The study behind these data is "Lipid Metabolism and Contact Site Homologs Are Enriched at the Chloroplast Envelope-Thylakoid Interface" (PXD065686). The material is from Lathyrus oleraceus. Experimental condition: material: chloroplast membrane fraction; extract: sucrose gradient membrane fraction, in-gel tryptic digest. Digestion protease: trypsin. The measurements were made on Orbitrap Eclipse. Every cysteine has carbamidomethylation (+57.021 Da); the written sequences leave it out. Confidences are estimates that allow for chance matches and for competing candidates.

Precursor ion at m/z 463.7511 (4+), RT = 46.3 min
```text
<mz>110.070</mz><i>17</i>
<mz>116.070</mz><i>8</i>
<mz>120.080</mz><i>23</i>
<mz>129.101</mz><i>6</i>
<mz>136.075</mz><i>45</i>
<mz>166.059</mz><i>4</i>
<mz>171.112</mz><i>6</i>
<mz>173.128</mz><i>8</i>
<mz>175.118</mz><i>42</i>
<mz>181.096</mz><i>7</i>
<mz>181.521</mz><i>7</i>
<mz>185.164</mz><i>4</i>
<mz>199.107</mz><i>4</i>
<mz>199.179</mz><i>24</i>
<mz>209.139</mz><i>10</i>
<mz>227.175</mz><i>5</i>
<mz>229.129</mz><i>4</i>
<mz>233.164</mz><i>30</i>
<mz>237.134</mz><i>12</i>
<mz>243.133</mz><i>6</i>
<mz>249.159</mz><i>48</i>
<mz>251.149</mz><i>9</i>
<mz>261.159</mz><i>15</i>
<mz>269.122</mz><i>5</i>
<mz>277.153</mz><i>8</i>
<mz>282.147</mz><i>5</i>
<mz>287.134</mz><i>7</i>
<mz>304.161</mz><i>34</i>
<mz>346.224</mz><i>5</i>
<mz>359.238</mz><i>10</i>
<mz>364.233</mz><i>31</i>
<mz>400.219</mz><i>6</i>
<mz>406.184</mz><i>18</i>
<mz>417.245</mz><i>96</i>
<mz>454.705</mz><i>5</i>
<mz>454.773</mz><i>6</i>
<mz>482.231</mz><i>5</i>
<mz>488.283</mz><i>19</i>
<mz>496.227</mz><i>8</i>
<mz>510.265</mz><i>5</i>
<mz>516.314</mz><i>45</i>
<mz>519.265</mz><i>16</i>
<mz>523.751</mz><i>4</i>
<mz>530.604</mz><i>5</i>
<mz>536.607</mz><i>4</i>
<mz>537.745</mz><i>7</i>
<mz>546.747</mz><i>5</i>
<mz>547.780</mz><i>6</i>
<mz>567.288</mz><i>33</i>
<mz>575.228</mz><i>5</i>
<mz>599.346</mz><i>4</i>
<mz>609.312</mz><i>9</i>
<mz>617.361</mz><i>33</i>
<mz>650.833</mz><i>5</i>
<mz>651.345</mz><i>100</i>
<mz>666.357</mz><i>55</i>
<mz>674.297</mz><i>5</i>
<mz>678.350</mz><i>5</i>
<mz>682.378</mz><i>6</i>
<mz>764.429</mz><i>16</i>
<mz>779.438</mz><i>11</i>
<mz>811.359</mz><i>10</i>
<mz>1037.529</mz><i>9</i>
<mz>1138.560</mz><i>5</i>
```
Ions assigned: y1 +R 175.12, y2 +E 304.16, y3 +I 417.25, y4 +V 516.31, y5 +T 617.36, b2 +II 227.18, b3 +H 364.23, b9 1037.53, b9++ 519.27, y2-NH3 287.13, y3-NH3 400.22, y5-H2O 599.35, b3-H2O 346.22, b9-H2O++ 510.27, b11-H2O++ 609.31, a2 199.18, H immonium 110.07
Putative peptide: IIHVSEKDDPTTVIER - 0.99
PTMs: none; Molecular formula: C80H134N22O28; Mass error: +0.8 ppm; Intensity explained: 38%; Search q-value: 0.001; Protein match: Plastid transcriptionally active 6 (KIW84_052575, A0A9D5AFF5); Position in protein: 279-294; Species: Pisum sativum; Measured neutral mass: 1850.975 Da
Apparently also in the isolation window: YLYEIAR (2+), giving b2 277.15, y3 359.24, y4 488.28, y5 651.35, y6 764.43